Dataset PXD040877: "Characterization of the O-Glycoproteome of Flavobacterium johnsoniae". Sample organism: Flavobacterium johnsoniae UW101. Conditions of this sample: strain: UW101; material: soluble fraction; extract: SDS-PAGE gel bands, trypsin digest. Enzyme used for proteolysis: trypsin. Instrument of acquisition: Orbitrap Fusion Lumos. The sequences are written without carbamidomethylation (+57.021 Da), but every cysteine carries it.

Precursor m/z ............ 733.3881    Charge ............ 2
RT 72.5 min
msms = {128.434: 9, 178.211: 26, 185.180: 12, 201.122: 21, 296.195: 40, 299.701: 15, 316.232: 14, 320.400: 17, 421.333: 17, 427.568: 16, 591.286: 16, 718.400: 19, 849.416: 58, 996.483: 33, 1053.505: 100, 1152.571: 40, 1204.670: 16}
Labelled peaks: 201.122 -> b2, 296.195 -> b3-H2O, 849.416 -> y8, 996.483 -> y9, 1053.505 -> y10, 1152.571 -> y11
Peptide call: ISLVGFGSWSVSAR [0.90]
Modifications: none
Formula: C67H104N18O19
Calculated mass: 1464.7725 Da
Precursor error: -7.4 ppm
Intensity explained: 62%
Cleavages seen: 5 of 13
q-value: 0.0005
Taxon: Flavobacterium johnsoniae
Observed mass: 1464.762 Da